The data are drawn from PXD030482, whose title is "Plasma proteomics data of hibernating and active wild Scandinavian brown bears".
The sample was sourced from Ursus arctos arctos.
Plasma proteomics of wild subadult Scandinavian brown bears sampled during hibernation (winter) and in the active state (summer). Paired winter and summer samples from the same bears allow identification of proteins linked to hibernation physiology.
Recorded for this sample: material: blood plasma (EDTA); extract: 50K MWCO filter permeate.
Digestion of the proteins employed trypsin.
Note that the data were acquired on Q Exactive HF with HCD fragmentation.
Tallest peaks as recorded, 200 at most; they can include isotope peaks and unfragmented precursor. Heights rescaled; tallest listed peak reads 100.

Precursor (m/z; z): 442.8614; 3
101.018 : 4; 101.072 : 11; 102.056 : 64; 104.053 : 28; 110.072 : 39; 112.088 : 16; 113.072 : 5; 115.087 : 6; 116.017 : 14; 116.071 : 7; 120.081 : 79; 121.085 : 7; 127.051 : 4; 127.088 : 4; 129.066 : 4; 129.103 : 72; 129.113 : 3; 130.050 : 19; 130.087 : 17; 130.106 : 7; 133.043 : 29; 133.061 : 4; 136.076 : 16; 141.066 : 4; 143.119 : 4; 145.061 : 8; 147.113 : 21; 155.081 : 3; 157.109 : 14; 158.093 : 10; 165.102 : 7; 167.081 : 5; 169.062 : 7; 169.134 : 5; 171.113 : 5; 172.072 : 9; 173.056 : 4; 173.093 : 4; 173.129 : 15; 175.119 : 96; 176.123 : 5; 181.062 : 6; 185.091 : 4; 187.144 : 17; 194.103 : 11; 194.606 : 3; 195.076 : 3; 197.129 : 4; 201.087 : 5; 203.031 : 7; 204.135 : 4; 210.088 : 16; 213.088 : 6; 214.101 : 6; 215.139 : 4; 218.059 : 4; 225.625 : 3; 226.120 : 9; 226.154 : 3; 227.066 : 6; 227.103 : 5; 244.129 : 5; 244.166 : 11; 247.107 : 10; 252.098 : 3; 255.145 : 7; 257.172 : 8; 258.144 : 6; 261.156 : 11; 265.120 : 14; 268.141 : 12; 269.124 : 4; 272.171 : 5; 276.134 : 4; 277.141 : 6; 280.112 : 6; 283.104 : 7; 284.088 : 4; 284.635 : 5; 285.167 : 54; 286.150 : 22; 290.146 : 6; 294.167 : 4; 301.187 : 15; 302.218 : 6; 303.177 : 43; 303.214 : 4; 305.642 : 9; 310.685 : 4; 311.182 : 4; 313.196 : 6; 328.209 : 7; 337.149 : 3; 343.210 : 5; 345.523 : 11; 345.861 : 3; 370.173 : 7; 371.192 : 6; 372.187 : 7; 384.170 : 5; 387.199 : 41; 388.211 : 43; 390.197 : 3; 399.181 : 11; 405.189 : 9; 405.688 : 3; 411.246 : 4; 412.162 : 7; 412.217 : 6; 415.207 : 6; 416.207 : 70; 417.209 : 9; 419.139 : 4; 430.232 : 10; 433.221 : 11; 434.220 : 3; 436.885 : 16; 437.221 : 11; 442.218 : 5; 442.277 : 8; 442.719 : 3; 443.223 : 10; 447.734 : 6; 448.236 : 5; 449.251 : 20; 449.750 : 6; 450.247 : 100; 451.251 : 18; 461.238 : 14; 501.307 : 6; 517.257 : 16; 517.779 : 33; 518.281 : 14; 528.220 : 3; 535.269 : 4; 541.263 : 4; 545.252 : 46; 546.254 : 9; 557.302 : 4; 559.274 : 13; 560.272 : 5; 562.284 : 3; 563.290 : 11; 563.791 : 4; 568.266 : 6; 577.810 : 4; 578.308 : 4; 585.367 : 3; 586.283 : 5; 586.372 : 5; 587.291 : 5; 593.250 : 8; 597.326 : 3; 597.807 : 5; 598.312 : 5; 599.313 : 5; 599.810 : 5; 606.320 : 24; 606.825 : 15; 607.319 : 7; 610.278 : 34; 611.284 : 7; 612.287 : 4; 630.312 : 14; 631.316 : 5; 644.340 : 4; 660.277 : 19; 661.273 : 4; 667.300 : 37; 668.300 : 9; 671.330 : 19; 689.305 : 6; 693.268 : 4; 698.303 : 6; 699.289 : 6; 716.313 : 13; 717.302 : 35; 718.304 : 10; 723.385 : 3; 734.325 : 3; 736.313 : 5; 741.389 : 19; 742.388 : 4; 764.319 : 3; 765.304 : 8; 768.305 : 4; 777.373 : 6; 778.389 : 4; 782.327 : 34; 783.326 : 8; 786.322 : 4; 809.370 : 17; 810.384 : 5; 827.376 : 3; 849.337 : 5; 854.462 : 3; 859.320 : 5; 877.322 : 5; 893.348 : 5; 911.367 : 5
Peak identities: y1+ +R (175.119); y2+ +Q (303.177); y3+ +F (450.247); y3++ (225.625); y4+ +C(cam) (610.278); y4++ (305.642); y5+ +G (667.300); y6+ +N(deam) (782.327); y7+ +E (911.367); b2+ +RQ (285.167); b3+ +M (416.207); b4+ +E (545.252); b5+ +N(deam) (660.277); b6+ +G (717.302); y1-H2O+ (157.109); y1-NH3+ (158.093); y2-NH3+ (286.150); y3-NH3+ (433.221); y4-NH3+ (593.250); y6-NH3+ (765.304); b2-NH3+ (268.141); b3-NH3+ (399.181); b4-NH3+ (528.220); b6-H2O+ (699.289); b7-H2O+ (859.320); a1+ (129.113); a2+ (257.172); a3+ (388.211); a4+ (517.257); a6+ (689.305); int(N(deam)G-CO) (145.061); int(N(deam)G) (173.056); int(GC(cam)) (218.059); int(FQ) (276.134); imm. Q (101.072); imm. E (102.056); imm. M (104.053); imm. R-NH3 (112.088); imm. F (120.081); imm. C(cam) (133.043); imm. F M+1 (121.085); y1+ M+1 (176.123); b3+ M+1 (417.209); y3-NH3+ M+1 (434.220); y3+ M+1 (451.251); b4+ M+1 (546.254); y4+ M+1 (611.284); y4+ M+2 (612.287); y5+ M+1 (668.300); b6+ M+1 (718.304); y6+ M+1 (783.326)
Assignment: RQMEN(deam)GC(cam)FQR [99%]
Elemental formula: C52H83N19O18S2
Calculated monoisotopic mass: 1325.5605 Da
Bond coverage: 8 of 9
Precursor neutral mass: 1325.562 Da